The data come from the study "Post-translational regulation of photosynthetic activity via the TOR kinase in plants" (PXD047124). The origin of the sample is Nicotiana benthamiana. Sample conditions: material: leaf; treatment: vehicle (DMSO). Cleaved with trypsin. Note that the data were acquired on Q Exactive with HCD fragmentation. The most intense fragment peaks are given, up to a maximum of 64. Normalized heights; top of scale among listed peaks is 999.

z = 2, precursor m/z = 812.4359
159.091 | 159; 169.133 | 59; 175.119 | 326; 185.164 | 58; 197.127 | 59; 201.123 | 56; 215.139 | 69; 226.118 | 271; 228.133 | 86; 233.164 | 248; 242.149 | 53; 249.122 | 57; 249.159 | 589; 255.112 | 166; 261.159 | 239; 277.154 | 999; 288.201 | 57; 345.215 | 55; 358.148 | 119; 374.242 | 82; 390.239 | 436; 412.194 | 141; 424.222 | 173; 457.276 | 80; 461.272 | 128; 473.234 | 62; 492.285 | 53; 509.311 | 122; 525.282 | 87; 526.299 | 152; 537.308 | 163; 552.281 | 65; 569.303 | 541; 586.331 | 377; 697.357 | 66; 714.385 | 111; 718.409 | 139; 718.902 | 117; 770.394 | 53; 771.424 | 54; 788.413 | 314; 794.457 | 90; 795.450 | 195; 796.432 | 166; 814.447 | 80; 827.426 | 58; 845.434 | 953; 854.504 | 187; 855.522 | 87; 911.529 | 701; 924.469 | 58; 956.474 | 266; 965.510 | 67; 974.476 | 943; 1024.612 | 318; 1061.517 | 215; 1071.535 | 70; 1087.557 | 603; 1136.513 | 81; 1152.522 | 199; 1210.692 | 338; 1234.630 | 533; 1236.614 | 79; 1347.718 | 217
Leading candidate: LYLFIEGPTEQSVK
How sure: firm, 99%
Chemical formula: C76H118N16O23
Explained intensity: 52%
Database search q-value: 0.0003
Precursor neutral mass: 1622.857 Da
Annotation:
159.091 | 159 "unassigned"; 169.133 | 59 "unassigned"; 175.119 | 326 "unassigned"; 185.164 | 58 "unassigned"; 197.127 | 59 "unassigned"; 201.123 | 56 "unassigned"; 215.139 | 69 "unassigned"; 226.118 | 271 "unassigned"; 228.133 | 86 "unassigned"; 233.164 | 248 "internal LF-CO"; 242.149 | 53 "unassigned"; 249.122 | 57 "unassigned"; 249.159 | 589 "a_2"; 255.112 | 166 "unassigned"; 261.159 | 239 "internal LF"; 277.154 | 999 "b_2"; 288.201 | 57 "unassigned"; 345.215 | 55 "unassigned"; 358.148 | 119 "unassigned"; 374.242 | 82 "internal LFI"; 390.239 | 436 "b_3"; 412.194 | 141 "unassigned"; 424.222 | 173 "internal YLF"; 457.276 | 80 "unassigned"; 461.272 | 128 "y_4"; 473.234 | 62 "unassigned"; 492.285 | 53 "unassigned"; 509.311 | 122 "a_4"; 525.282 | 87 "unassigned"; 526.299 | 152 "unassigned"; 537.308 | 163 "b_4"; 552.281 | 65 "unassigned"; 569.303 | 541 "unassigned"; 586.331 | 377 "unassigned"; 697.357 | 66 "unassigned"; 714.385 | 111 "unassigned"; 718.409 | 139 "unassigned"; 718.902 | 117 "unassigned"; 770.394 | 53 "y_7-H2O"; 771.424 | 54 "unassigned"; 788.413 | 314 "y_7"; 794.457 | 90 "unassigned"; 795.450 | 195 "unassigned"; 796.432 | 166 "unassigned"; 814.447 | 80 "unassigned"; 827.426 | 58 "y_8-H2O"; 845.434 | 953 "y_8"; 854.504 | 187 "unassigned"; 855.522 | 87 "unassigned"; 911.529 | 701 "unassigned"; 924.469 | 58 "unassigned"; 956.474 | 266 "y_9-H2O"; 965.510 | 67 "unassigned"; 974.476 | 943 "y_9"; 1024.612 | 318 "unassigned"; 1061.517 | 215 "unassigned"; 1071.535 | 70 "unassigned"; 1087.557 | 603 "y_10"; 1136.513 | 81 "unassigned"; 1152.522 | 199 "unassigned"; 1210.692 | 338 "unassigned"; 1234.630 | 533 "y_11"; 1236.614 | 79 "unassigned"; 1347.718 | 217 "y_12"